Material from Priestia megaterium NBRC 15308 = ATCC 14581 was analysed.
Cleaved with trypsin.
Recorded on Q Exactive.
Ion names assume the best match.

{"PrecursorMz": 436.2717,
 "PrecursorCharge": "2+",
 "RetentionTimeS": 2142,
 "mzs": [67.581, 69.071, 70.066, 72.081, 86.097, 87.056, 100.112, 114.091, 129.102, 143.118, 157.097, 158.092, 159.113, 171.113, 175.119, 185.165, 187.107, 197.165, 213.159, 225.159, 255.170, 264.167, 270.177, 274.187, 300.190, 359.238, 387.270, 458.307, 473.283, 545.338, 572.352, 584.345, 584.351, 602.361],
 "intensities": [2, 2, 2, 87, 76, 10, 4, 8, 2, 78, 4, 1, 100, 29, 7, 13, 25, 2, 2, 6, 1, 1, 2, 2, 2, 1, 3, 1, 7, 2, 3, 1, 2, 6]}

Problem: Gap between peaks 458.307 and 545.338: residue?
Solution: Gap of 87.031 observed, consistent with residue mass 87.032 for serine (S).

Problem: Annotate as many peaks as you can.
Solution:
Imm-V	72.081
Imm-L/I	86.097
int(VG-CO)	129.102
a2	143.118
int(VG)	157.097
y1-NH3	158.092
b2	171.113
y1	175.119
int(LV-CO)	185.165
int(LV)	213.159
y5-H2O²⁺	264.167
y2	274.187
y3	387.270
y4	458.307
y5	545.338
y6-H2O	584.351
y6	602.361

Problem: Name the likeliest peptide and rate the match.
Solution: GLVGSAIVR, probability 0.99

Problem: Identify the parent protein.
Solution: GDP-L-fucose synthase (fcl, A0A0B6AIT9), residues 14 to 22.

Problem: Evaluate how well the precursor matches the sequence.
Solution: m/z calculated: 436.2716. Resulting error: +0.2 ppm.